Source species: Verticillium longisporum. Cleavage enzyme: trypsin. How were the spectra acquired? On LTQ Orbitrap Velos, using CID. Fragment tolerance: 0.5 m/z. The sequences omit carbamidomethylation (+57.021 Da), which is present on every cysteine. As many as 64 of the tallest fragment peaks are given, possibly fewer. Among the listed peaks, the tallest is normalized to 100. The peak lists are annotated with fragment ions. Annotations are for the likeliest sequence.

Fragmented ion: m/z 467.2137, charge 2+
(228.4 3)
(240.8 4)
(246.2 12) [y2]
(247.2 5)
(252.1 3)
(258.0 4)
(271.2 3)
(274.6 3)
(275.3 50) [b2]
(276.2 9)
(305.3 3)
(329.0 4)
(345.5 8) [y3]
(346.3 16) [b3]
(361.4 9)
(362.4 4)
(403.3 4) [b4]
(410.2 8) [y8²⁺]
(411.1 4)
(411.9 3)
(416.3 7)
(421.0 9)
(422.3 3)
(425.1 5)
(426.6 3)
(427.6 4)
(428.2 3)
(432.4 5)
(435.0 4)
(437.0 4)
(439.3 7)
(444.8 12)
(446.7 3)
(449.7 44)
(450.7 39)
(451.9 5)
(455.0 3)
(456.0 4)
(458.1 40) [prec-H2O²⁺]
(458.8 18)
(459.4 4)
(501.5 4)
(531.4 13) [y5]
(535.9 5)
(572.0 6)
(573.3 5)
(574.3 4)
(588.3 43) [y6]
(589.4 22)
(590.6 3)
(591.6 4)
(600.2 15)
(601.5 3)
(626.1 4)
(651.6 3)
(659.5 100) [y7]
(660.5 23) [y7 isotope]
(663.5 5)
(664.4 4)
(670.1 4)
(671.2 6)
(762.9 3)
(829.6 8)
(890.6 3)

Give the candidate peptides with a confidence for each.
NCAGDAVAR
ID confidence: very high
Lower-ranked matches: n/a

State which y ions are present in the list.
y2, y3, y5, y6, y7 and y8.

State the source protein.
Uncharacterized protein (HYQ45_002269, A0A8I2ZYY1), residues 562 to 570; the same sequence is also encoded elsewhere (other genes: 3).

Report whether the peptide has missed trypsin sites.
It has none.

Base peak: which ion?
Assignment for m/z 659.5: y7, i.e. the last 7 residues (AGDAVAR), charge 1+.